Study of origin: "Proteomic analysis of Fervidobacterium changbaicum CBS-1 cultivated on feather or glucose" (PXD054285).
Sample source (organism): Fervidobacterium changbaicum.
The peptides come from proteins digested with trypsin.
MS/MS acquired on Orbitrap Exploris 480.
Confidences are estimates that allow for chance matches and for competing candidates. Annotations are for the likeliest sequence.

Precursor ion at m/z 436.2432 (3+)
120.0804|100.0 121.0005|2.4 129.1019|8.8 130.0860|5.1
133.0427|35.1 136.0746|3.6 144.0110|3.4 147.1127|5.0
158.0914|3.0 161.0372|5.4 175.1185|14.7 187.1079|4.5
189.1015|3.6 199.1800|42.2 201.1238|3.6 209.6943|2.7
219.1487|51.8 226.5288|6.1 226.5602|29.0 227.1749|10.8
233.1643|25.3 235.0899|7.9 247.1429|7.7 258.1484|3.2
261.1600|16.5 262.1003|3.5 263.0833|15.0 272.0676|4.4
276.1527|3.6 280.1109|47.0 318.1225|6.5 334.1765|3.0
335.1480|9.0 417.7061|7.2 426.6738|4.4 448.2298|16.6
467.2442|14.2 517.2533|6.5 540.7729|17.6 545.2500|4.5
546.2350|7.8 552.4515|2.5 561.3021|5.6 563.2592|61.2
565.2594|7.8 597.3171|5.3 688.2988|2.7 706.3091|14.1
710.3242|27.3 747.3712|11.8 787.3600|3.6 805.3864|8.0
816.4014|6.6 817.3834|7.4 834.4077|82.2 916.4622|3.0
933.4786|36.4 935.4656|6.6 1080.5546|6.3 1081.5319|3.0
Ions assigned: 147.1127 = y1 +K, 276.1527 = y2 +E, 561.3021 = y4 +RE, 747.3712 = y5 +W, 834.4077 = y6 +S, 417.7061 = y6^2+, 933.4786 = y7 +V, 467.2442 = y7^2+, 1080.5546 = y8 +F, 540.7729 = y8^2+, 597.3171 = y9^2+ +L, 227.1749 = b2 +IL, 129.1019 = y1-18, 130.0860 = y1-17, 258.1484 = y2-18, 816.4014 = y6-18, 817.3834 = y6-17, 916.4622 = y7-17, 199.1800 = a2, 187.1079 = internal-VS, 219.1487 = internal-FV-28, 233.1643 = internal-LF-28, 247.1429 = internal-FV, 261.1600 = internal-LF, 334.1765 = internal-FVS, 120.0804 = imm(F)
Rank 1: ILFVSWREEK
Confidence: 99%
Monoisotopic mass: 1305.7081 Da; Precursor error: -0.3 ppm; Share of listed intensity explained: 56%; Cleavages seen: 8 of 9; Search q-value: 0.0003; Precursor neutral mass: 1305.708 Da; Stretches of unproven order: R7-E8